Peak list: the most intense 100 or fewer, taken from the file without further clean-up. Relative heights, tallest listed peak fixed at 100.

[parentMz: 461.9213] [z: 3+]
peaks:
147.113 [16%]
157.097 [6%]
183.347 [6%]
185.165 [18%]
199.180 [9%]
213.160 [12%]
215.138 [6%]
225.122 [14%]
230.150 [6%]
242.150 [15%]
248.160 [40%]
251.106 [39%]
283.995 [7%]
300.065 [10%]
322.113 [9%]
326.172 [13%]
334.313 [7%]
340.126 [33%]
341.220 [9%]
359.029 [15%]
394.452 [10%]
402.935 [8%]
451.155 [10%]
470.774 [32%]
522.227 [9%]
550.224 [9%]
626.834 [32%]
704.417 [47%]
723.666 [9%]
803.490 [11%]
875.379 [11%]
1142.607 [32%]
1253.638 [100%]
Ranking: {"LQSDHVIETLTK": "99%"}
Calculated mass: 1382.7405 Da; Precursor mass error: +1.1 ppm; Matched intensity: 69%; Cleavages seen: 6 of 11; Protein match: Unconventional myosin-Ic (MYO1C, O00159); Protein positions: 994-1005; Protein's organism: Homo sapiens; Precursor neutral mass: 1382.742 Da; Specificity: one end was not made by the enzyme; Residues the ladder does not order: L1-Q2, S3-D4, I7-L10
Assignments:
147.113: y1
185.165: internal VI-CO
213.160: internal VI
215.138: internal TL
225.122: b2-NH3
230.150: y2-H2O
242.150: b2
248.160: y2
322.113: internal SDH-H2O
340.126: internal SDH
470.774: y8++
626.834: y11-H2O++
704.417: y6
803.490: y7
1142.607: y10
1253.638: y11-NH3

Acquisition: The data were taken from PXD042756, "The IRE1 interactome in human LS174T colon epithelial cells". Derived from Homo sapiens. The sample: strain: LS174T; material: colon epithelial cell line. Digested with trypsin. Instrument used: Q Exactive. Where isotope peaks gave a fragment's charge, it was converted to its singly charged m/z.